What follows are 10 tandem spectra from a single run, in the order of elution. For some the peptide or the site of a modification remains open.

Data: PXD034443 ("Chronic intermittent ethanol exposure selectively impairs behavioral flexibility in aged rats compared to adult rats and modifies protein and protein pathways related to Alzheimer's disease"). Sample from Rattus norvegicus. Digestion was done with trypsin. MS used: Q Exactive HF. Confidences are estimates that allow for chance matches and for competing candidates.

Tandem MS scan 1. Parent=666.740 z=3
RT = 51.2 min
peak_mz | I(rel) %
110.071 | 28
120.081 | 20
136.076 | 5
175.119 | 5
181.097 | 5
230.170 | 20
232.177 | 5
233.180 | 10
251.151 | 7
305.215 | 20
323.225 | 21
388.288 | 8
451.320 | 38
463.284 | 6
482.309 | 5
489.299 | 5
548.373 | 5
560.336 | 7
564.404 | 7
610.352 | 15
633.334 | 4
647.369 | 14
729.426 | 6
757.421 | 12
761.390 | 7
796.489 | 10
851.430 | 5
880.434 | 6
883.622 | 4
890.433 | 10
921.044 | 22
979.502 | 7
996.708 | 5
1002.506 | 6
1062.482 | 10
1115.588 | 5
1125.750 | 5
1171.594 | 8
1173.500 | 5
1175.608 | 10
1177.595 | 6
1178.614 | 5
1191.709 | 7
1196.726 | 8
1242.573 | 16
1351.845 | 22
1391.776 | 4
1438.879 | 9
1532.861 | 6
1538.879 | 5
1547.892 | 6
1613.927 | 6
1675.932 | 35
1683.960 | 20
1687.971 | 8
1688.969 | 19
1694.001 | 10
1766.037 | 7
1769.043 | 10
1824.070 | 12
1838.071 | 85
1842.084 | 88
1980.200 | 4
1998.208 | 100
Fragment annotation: 451.320 is y(1) +K(tmtpro); 883.622 is y(2) +K(tmtpro); 996.708 is y(3) +I; 1125.750 is y(4) +E; 1351.845 is y(6) +PE; 1438.879 is y(7) +S; 489.299 is b(2) +(tmtpro)-PS; 560.336 is b(3) +A; 647.369 is b(4) +S; 1002.506 is b(7) +PEE; 1115.588 is b(8) +I; 1547.892 is b(9) +K(tmtpro); 1998.208 is precursor; 305.215 is cleaved tag
Likeliest peptide: (tmtpro)-PSASPEEIK(tmtpro)K(tmtpro) (confidence 90%)
Modified residues: a TMTpro tag on the N-terminus, a TMTpro tag on K9 and a TMTpro tag on K10 | Calculated monoisotopic mass: 1997.1979 Da | Explained intensity: 27% | Species: Rattus norvegicus | Stretches of unproven order: P1-S2, P5-E6

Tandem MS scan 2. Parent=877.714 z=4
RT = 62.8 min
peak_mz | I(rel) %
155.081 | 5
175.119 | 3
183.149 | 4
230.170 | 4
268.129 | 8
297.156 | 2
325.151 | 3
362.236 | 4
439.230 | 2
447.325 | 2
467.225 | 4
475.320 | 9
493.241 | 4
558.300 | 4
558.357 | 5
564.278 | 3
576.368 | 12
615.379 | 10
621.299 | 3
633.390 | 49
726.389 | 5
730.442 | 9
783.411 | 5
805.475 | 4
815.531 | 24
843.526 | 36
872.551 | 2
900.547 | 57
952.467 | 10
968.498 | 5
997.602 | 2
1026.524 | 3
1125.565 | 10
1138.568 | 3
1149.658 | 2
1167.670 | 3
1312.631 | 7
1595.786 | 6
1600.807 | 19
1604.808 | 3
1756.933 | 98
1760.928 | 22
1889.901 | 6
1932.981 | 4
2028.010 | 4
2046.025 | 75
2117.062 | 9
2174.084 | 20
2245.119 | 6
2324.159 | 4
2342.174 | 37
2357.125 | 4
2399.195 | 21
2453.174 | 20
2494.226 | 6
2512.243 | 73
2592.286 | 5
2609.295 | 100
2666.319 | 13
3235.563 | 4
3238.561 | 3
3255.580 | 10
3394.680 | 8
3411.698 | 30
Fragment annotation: 175.119 is y(1) +R; 558.300 is y(6); 726.389 is y(8) +PA; 783.411 is y(9) +G; 1125.565 is y(13); 362.236 is b(1) +(tmtpro)-G; 475.320 is b(2) +L; 576.368 is b(3) +T; 633.390 is b(4) +G; 730.442 is b(5) +P; 843.526 is b(6) +I; 900.547 is b(7) +G; 997.602 is b(8) +P; 1167.670 is b(10) +P(ox)G; 2324.159 is y(23)-NH3; 2494.226 is y(25)-NH3; 558.357 is b(3)-H2O; 615.379 is b(4)-H2O; 1149.658 is b(10)-H2O; 447.325 is a(2); 815.531 is a(6); 872.551 is a(7); 268.129 is GPP(ox) internal; 325.151 is GPP(ox)G internal; 467.225 is PSGPAG internal
Likeliest peptide: (tmtpro)-GLTGPIGPP(ox)GP(ox)AGAP(ox)GDK(tmtpro)GETGPSGPAGPTGAR (confidence 35%)

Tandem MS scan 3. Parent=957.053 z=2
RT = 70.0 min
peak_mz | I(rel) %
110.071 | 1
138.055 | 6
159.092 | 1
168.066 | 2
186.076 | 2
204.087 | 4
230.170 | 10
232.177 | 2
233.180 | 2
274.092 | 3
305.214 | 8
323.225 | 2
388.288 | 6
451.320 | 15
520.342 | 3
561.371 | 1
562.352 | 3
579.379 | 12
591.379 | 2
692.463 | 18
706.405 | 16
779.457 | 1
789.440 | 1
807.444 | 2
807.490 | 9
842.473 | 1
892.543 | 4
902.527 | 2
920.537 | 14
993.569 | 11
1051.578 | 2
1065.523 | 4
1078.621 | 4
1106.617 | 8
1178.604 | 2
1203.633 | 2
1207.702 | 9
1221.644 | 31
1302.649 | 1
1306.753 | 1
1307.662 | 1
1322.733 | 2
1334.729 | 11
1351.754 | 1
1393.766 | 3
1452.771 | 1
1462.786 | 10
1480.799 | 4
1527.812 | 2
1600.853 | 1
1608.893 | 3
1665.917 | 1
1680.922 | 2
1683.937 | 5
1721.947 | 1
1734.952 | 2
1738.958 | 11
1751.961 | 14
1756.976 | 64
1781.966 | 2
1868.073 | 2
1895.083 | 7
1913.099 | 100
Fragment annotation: 451.320 is y(1) +K(tmtpro); 579.379 is y(2) +Q; 692.463 is y(3) +I; 807.490 is y(4) +D; 993.569 is y(5) +W; 1207.702 is y(7) +TL; 1322.733 is y(8) +D; 1393.766 is y(9) +A; 1480.799 is y(10) +S; 520.342 is b(2) +K(tmtpro)S; 591.379 is b(3) +A; 706.405 is b(4) +D; 920.537 is b(6) +TL; 1106.617 is b(7) +W; 1221.644 is b(8) +D; 1334.729 is b(9) +I; 1462.786 is b(10) +Q; 561.371 is y(2)-H2O; 562.352 is y(2)-NH3; 789.440 is b(5)-H2O; 902.527 is b(6)-H2O; 1203.633 is b(8)-H2O; 892.543 is a(6); 1078.621 is a(7); 1913.099 is precursor; 159.092 is imm. W; 305.214 is cleaved tag
Likeliest peptide: K(tmtpro)SADTLWDIQK(tmtpro) (confidence 80%); alternatively (tmtpro)-KSADTLWDIQK(tmtpro) (confidence 15%)
The peaks do not settle the modification site.
Species: Rattus norvegicus

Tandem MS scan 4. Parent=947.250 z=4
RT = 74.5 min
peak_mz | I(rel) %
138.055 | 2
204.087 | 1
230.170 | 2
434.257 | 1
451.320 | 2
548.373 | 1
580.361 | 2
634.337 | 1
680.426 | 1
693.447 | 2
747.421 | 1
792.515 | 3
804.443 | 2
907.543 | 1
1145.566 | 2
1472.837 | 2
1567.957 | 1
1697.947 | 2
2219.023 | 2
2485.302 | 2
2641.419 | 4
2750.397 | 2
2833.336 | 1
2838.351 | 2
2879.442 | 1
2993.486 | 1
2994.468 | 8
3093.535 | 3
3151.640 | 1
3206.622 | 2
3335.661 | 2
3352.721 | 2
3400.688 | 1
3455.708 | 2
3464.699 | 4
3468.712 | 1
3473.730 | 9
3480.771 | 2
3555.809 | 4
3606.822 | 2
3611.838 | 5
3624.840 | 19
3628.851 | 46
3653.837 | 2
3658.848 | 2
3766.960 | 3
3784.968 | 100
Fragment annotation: 451.320 is y(1) +K(tmtpro); 580.361 is y(2) +E; 693.447 is y(3) +I; 792.515 is y(4) +V; 907.543 is y(5) +D; 1567.957 is y(8) +VK(tmtpro)E; 2641.419 is y(18); 3352.721 is y(25); 434.257 is b(1) +(tmtpro)-E; 634.337 is b(3) +AE; 747.421 is b(4) +L; 804.443 is b(5) +G; 1145.566 is b(8) +PEN(deam); 2219.023 is b(18); 2750.397 is b(20) +VK(tmtpro); 2879.442 is b(21) +E; 2994.468 is b(22) +D; 3093.535 is b(23) +V; 3206.622 is b(24) +I; 3335.661 is b(25) +E
Likeliest peptide: (tmtpro)-EAELGPEN(deam)TAAREESEAEVK(tmtpro)EDVIEK(tmtpro) (confidence 85%)
Modified residues: a TMTpro tag on the N-terminus, deamidation on N8, a TMTpro tag on K20 and a TMTpro tag on K26 | Calculated monoisotopic mass: 3784.9676 Da | Explained intensity: 17% | Stretches of unproven order: A2-E3, P6-N8, T9-E18, V19-K20

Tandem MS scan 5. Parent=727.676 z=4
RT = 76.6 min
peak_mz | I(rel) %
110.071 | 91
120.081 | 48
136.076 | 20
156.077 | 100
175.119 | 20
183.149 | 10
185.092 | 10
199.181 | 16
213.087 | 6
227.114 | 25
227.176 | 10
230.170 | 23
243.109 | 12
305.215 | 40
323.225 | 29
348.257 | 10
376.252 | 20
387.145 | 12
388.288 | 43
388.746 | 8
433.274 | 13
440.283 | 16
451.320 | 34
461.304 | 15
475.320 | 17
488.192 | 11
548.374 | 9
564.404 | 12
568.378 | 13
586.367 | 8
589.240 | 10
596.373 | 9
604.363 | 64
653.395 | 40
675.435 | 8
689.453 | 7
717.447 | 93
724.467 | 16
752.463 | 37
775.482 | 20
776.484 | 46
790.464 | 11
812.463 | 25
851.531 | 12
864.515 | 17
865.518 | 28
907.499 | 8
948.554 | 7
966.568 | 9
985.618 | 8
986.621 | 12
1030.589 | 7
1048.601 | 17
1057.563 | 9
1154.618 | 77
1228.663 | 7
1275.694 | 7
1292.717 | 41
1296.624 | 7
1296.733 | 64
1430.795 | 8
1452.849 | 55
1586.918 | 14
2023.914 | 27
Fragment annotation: 175.119 is y(1) +R; 586.367 is y(5); 812.463 is y(7) +PE; 1057.563 is y(10) +SSA; 1154.618 is y(11) +P; 1586.918 is y(12) +K(tmtpro); 596.373 is b(2) +K(tmtpro)Y; 653.395 is b(3) +G; 752.463 is b(4) +V; 851.531 is b(5) +V; 568.378 is a(2); 724.467 is a(4); 136.076 is imm. Y; 305.215 is cleaved tag
Likeliest peptide: K(tmtpro)YGVVLDEIK(tmtpro)PSSAPELQAVR (confidence 75%); alternatively (tmtpro)-KYGVVLDEIK(tmtpro)PSSAPELQAVR (confidence 20%)
The peaks do not settle the modification site.

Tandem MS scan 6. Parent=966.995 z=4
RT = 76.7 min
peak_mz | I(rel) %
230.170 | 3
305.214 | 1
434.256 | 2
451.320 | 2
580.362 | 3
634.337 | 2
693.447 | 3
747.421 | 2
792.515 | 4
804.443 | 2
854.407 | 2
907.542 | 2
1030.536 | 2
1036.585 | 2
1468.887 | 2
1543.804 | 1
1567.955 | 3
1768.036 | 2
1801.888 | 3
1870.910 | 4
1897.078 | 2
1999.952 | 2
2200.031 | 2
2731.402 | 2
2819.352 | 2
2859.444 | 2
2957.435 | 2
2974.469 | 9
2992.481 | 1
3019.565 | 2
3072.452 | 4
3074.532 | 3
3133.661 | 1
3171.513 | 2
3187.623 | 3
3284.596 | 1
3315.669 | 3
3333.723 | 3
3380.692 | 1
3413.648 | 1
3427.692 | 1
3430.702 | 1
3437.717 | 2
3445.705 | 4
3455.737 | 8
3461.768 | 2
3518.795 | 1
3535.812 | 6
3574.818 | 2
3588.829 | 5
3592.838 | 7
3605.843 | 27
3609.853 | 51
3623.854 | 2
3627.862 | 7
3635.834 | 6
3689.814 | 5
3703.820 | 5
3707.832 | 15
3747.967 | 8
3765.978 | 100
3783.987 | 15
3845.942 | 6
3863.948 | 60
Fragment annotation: 451.320 is y(1) +K(tmtpro); 580.362 is y(2) +E; 693.447 is y(3) +I; 792.515 is y(4) +V; 907.542 is y(5) +D; 1036.585 is y(6) +E; 1468.887 is y(7) +K(tmtpro); 1567.955 is y(8) +V; 1768.036 is y(10) +AE; 1897.078 is y(11) +E; 434.256 is b(1) +(tmtpro)-E; 634.337 is b(3) +AE; 747.421 is b(4) +L; 804.443 is b(5) +G; 1030.536 is b(7) +PE; 1543.804 is b(12); 1801.888 is b(14) +EE; 3133.661 is y(23)-H3PO4; 3333.723 is y(25)-H3PO4; 1870.910 is b(15)-H3PO4; 1999.952 is b(16)-H3PO4; 2200.031 is b(18)-H3PO4; 2731.402 is b(20)-H3PO4; 3074.532 is b(23)-H3PO4; 3187.623 is b(24)-H3PO4; 305.214 is cleaved tag
Likeliest peptide: (tmtpro)-EAELGPENTAAREES(ph)EAEVK(tmtpro)EDVIEK(tmtpro) (confidence 90%)
Modified residues: a TMTpro tag on the N-terminus, phosphorylation on S15, a TMTpro tag on K20 and a TMTpro tag on K26 | Calculated monoisotopic mass: 3863.9499 Da | Explained intensity: 14% | Stretches of unproven order: A2-E3, P6-E7, N8-R12, A17-E18

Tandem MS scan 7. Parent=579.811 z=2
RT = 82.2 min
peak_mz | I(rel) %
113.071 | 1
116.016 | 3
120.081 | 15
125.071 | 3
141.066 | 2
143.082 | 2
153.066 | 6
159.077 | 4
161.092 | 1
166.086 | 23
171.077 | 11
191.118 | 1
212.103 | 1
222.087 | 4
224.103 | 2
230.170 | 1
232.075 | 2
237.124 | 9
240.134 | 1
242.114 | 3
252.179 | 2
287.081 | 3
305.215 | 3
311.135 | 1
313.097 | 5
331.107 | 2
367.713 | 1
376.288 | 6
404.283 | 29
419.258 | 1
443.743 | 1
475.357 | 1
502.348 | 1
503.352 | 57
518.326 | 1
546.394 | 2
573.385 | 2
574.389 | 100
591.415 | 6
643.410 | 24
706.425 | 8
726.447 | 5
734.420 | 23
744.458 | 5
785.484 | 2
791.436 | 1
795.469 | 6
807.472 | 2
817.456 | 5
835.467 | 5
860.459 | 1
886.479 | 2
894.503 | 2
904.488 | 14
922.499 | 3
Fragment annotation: 166.086 is y(1) +F; 237.124 is y(2) +A; 404.283 is b(1) +(tmtpro)-V; 503.352 is b(2) +V; 574.389 is b(3) +A; 734.420 is b(4) +C(cam); 835.467 is b(5) +T; 922.499 is b(6) +S; 817.456 is b(5)-H2O; 904.488 is b(6)-H2O; 376.288 is a(1); 475.357 is a(2); 546.394 is a(3); 706.425 is a(4); 807.472 is a(5); 894.503 is a(6); 141.066 is SA-H2O internal; 159.077 is SA internal; 232.075 is AC(cam) internal; 120.081 is imm. F; 305.215 is cleaved tag
Likeliest peptide: (tmtpro)-VVAC(cam)TSAF (confidence 99%)
Modified residues: a TMTpro tag on the N-terminus and carbamidomethylation on C4 | Calculated monoisotopic mass: 1157.6075 Da | Explained intensity: 73% | Species: Rattus norvegicus | Stretches of unproven order: none

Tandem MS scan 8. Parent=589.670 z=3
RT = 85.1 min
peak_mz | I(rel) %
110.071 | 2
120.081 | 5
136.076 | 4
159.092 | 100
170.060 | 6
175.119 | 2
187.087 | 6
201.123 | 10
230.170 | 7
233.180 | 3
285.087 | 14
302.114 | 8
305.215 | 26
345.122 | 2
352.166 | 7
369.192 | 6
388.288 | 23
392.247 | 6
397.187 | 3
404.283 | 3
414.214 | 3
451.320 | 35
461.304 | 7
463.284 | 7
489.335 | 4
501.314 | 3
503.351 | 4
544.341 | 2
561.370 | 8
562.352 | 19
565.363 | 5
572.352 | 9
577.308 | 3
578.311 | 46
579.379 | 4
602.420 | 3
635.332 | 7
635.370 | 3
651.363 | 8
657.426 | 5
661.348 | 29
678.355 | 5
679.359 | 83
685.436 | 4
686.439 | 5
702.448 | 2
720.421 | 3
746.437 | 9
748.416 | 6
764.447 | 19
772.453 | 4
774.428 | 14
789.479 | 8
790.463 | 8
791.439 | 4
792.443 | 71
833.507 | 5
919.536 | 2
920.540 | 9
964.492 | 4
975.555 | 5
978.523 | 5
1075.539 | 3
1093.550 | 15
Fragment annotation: 451.320 is y(1) +K(tmtpro); 579.379 is y(2) +Q; 789.479 is y(4) +D(-h2o)I; 975.555 is y(5) +W; 392.247 is b(1) +(tmtpro)-S; 463.284 is b(2) +A; 578.311 is b(3) +D; 679.359 is b(4) +T; 792.443 is b(5) +L; 978.523 is b(6) +W; 1075.539 is b(7) +D(-h2o); 561.370 is y(2)-H2O; 562.352 is y(2)-NH3; 772.453 is y(4)-NH3; 661.348 is b(4)-H2O; 774.428 is b(5)-H2O; 651.363 is a(4); 764.447 is a(5); 397.187 is LWD(-h2o) internal; 159.092 is imm. W; 305.215 is cleaved tag
Likeliest peptide: (tmtpro)-SADTLWD(-h2o)IQK(tmtpro) (confidence 50%)

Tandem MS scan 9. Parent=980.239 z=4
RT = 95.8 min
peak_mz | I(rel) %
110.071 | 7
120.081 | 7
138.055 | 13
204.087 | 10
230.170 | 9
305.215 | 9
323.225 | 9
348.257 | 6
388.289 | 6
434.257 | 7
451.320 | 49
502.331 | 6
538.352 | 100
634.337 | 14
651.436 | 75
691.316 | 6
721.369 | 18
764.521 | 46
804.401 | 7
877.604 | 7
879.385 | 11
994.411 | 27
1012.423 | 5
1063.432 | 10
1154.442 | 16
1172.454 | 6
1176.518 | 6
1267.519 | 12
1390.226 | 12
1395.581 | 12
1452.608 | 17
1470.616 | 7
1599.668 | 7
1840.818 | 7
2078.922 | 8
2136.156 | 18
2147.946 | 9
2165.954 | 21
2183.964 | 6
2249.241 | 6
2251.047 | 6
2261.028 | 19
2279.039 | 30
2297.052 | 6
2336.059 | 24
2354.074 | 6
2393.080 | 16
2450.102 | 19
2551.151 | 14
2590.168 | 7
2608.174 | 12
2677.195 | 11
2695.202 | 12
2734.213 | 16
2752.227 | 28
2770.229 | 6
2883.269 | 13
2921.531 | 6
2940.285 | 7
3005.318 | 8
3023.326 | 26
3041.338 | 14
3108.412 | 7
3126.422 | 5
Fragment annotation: -
Likeliest peptide: no reliable match

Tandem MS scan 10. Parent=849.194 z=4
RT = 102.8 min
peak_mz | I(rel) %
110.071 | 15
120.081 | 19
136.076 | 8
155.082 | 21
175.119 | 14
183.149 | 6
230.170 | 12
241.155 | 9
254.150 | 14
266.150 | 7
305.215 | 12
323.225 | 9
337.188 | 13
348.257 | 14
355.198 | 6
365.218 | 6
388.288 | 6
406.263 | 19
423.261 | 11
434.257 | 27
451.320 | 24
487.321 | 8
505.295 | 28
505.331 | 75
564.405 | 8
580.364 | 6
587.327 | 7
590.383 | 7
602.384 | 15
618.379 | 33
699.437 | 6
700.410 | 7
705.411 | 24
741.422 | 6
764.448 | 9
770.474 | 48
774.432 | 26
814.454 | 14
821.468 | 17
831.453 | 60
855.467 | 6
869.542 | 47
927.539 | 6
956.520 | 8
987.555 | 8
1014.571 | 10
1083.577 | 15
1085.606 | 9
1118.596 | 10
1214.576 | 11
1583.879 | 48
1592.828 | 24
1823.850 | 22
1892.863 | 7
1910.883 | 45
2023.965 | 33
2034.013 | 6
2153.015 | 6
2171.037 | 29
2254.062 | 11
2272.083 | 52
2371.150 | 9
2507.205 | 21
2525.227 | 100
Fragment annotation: 175.119 is y(1) +R; 587.327 is y(5); 700.410 is y(6) +L; 814.454 is y(7) +N; 927.539 is y(8) +L; 1014.571 is y(9) +S; 1085.606 is y(10) +A; 1823.850 is y(17); 1910.883 is y(18) +S; 2023.965 is y(19) +L; 2171.037 is y(20) +F; 2272.083 is y(21) +T; 2371.150 is y(22) +V; 2525.227 is y(24) +PG; 406.263 is b(1) +(tmtpro)-T; 505.331 is b(2) +V; 602.384 is b(3) +P; 699.437 is b(4) +P; 770.474 is b(5) +A; 869.542 is b(6) +V; 1892.863 is y(18)-H2O; 2153.015 is y(20)-H2O; 2254.062 is y(21)-H2O; 2507.205 is y(24)-H2O; 487.321 is b(2)-H2O; 155.082 is PG internal; 254.150 is VPG internal; 266.150 is PPA internal; 355.198 is PGVT internal; 365.218 is VPPA internal; 120.081 is imm. F; 305.215 is cleaved tag
Likeliest peptide: (tmtpro)-TVPPAVPGVTFLSGGQSEEEASLNLNAINR + a sodium ion in place of a proton (+21.982 Da) (site open) (confidence 90%)
Species: Rattus norvegicus